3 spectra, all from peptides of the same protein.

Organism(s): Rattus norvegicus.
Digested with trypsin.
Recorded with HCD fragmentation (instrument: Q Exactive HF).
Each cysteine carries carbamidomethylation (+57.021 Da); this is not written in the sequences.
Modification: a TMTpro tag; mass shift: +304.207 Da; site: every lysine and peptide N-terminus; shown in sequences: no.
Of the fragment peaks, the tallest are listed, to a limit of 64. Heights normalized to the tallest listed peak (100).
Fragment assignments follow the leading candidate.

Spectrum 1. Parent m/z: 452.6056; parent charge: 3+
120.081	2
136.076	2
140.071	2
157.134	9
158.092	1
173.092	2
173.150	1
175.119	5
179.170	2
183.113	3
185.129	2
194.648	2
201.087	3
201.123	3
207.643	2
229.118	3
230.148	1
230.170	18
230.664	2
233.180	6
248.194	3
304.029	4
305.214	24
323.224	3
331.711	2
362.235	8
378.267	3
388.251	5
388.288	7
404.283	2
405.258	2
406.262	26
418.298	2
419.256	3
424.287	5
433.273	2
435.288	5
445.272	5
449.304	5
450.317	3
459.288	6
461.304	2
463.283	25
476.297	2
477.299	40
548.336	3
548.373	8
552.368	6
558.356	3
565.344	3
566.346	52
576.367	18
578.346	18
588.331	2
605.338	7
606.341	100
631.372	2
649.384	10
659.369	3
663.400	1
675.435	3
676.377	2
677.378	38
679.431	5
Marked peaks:
mz,ion
566.346,y(2)+
679.431,y(3)+
406.262,b(1)+
477.299,b(2)+
606.341,b(3)+
677.378,b(4)+
548.336,y(2)-H2O+
459.288,b(2)-H2O+
588.331,b(3)-H2O+
659.369,b(4)-H2O+
378.267,a(1)+
449.304,a(2)+
578.346,a(3)+
649.384,a(4)+
157.134,int AL-CO
173.092,int AE-CO
185.129,int AL
201.087,int AE
201.123,int LD-CO
229.118,int LD
305.214,whole tag
ID: TAEALDK (0.90)

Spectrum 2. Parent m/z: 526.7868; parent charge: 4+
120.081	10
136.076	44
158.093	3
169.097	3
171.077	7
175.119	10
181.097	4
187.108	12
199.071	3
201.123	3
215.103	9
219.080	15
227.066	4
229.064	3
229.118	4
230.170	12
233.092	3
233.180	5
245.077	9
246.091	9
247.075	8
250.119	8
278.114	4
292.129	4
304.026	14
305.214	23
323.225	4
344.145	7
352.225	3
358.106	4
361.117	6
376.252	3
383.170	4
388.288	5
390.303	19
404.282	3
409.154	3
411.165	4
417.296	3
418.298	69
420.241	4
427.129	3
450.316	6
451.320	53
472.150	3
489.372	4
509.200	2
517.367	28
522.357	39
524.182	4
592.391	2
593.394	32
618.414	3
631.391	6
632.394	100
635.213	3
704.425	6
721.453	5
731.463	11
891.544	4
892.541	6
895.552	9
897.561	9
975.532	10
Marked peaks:
mz,ion
451.320,y(1)+
522.357,y(2)+
593.394,y(3)+
721.453,y(4)+
418.298,b(1)+
517.367,b(2)+
632.394,b(3)+
731.463,b(4)+
975.532,b(6)+
704.425,y(4)-NH3+
390.303,a(1)+
489.372,a(2)+
187.108,int VD-CO
201.123,int VE-CO
215.103,int VD
219.080,int DM-CO
227.066,int ED-H2O
229.118,int VE
245.077,int ED
246.091,int MN
247.075,int DM
250.119,int NY-CO
278.114,int NY
292.129,int YQ
344.145,int DVE
361.117,int DMN
409.154,int MNY
524.182,int DMNY
136.076,imm Y
305.214,whole tag
ID: LVDVEDMNYQAAK (0.99)

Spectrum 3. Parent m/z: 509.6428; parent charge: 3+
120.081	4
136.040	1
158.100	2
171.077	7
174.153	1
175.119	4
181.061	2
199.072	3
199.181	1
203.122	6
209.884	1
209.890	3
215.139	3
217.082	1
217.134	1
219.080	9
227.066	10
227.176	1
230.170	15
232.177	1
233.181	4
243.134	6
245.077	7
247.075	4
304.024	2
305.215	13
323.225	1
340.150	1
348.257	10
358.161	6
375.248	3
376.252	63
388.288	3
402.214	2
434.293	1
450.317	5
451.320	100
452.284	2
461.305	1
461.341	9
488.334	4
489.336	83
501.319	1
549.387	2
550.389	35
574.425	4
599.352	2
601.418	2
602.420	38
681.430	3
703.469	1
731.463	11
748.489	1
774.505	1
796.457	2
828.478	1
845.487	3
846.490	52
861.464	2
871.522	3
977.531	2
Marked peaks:
mz,ion
451.320,y(1)+
550.389,y(2)+
681.430,y(3)+
796.457,y(4)+
376.252,b(1)+
489.336,b(2)+
602.420,b(3)+
731.463,b(4)+
846.490,b(5)+
977.531,b(6)+
434.293,y(1)-NH3+
828.478,b(5)-H2O+
348.257,a(1)+
461.341,a(2)+
574.425,a(3)+
703.469,a(4)+
199.181,int IL-CO
215.139,int LE-CO
217.082,int ED-CO
219.080,int DM-CO
227.066,int ED-H2O
227.176,int IL
243.134,int LE
245.077,int ED
247.075,int DM
340.150,int LED-H2O
358.161,int LED
305.215,whole tag
ID: AILEDMVK (0.99)

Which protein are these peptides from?
Long-chain-fatty-acid--CoA ligase 1 (Acsl1, P18163).

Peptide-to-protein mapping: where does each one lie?
LVDVEDMNYQAAK (492-504), TAEALDK (527-533), AILEDMVK (634-641).

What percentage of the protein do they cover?
Out of 699 residues, 28; that is 4%.